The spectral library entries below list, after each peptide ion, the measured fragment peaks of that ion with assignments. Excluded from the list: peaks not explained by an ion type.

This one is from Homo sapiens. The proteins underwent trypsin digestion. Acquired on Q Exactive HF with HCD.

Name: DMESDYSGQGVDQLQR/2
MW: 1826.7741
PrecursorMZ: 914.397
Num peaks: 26
136.076 15 Imm-Y
175.119 27 y1
219.080 59 a2
247.074 44 b2
251.100 6 internal YS
303.177 24 y2
332.108 15 internal ESD
348.116 10 internal SDY-H2O
366.128 7 internal SDY
376.117 36 b3
416.260 16 y3
445.135 7 b4-H2O
463.143 12 b4
527.290 6 y4-NH3
544.319 38 y4
560.167 14 b5-H2O
578.177 14 b5
659.348 52 y5
741.230 8 b6
815.437 81 y7
943.489 14 y8
1000.518 79 y9
1087.549 100 y10
1250.610 47 y11
1365.635 27 y12
1452.670 28 y13
Confidence: confident, 99%

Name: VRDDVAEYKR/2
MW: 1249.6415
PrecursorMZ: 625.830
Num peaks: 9
175.119 100 y1
239.152 14 b2-NH3
371.204 10 b3
466.275 23 y3
765.428 25 y6
785.381 19 b7
880.454 12 y7
995.486 23 y8
1076.537 36 b9
Confidence: confident, 99%

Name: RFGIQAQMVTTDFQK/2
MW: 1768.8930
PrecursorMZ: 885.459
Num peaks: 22
120.081 40 Imm-F
129.102 84 y1-H2O
130.086 21 y1-NH3
147.113 66 y1
242.150 21 internal IQ
257.161 26 y2-H2O
258.144 44 y2-NH3
275.171 40 y2
422.240 56 y3
516.276 21 b9++
537.267 19 y4
739.367 42 y6
801.429 24 b7
876.449 34 precursor-H2O++
876.948 61 precursor-H2O++ 13C
932.476 27 b8
1003.546 20 a9
1031.545 48 b9
1233.641 22 b11
1348.668 100 b12
1495.744 38 b13
1623.788 26 b14
Confidence: confident, 99%

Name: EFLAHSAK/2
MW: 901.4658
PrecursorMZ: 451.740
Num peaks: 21
120.081 38 Imm-F
129.102 91 y1-H2O
130.087 38 y1-NH3
147.113 52 y1
209.104 26 internal AH
218.150 16 y2
225.097 15 internal HS
249.123 100 a2
259.107 14 b2-H2O
277.117 26 b2
296.133 15 internal AHS
305.182 52 y3
313.685 17 y6++
322.188 25 internal LAH
372.191 18 b3-H2O
424.230 13 y4-H2O
442.245 55 y4
442.732 61 precursor-H2O++
495.266 14 y5-H2O
513.277 85 y5
626.362 76 y6
Confidence: confident, 99%